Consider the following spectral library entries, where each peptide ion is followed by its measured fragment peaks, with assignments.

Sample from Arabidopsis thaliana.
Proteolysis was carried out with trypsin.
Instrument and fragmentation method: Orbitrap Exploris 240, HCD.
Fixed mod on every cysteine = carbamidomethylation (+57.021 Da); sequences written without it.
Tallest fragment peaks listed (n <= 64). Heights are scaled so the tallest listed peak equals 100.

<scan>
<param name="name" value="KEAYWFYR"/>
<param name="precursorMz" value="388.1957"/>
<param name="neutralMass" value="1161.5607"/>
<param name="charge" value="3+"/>
<peak_mz>120.081 121.078 129.055 129.103 130.066 130.088 130.099 131.083 132.082 136.076 147.113 148.110 149.108 157.134 159.092 171.114 173.093 173.129 175.119 181.099 183.114 183.150 184.110 185.107 185.165 187.088 187.145 199.183 201.125 202.122 208.630 211.145 218.152 226.598 233.166 240.136 244.167 247.148 249.161 254.199 258.146 260.199 261.196 262.195 272.173 283.146 288.204 317.156 319.201 329.185 338.185 353.156 355.071 361.261 371.169 416.250 485.250 492.247 517.298 545.385 546.380 547.375 564.316 605.377</peak_mz>
<ab>100 9 5 39 12 14 5 5 5 49 29 6 5 6 57 5 6 5 44 6 8 32 14 8 5 10 11 7 7 6 13 9 7 8 9 5 8 5 8 8 5 6 7 5 6 5 5 6 7 5 25 14 18 5 47 14 29 8 9 5 8 5 18 6</ab>
<annotation>"imm. F" "" "" "" "" "" "" "" "" "imm. Y" "" "" "" "" "imm. W" "" "" "" "y1" "" "" "" "" "" "" "" "" "" "" "" "" "" "" "" "" "b2-H2O" "" "" "" "" "b2" "" "" "" "" "" "" "" "" "b3" "y2" "" "" "" "" "" "y3" "b4" "" "" "" "" "" ""</annotation>
</scan>
Match probability: 0.99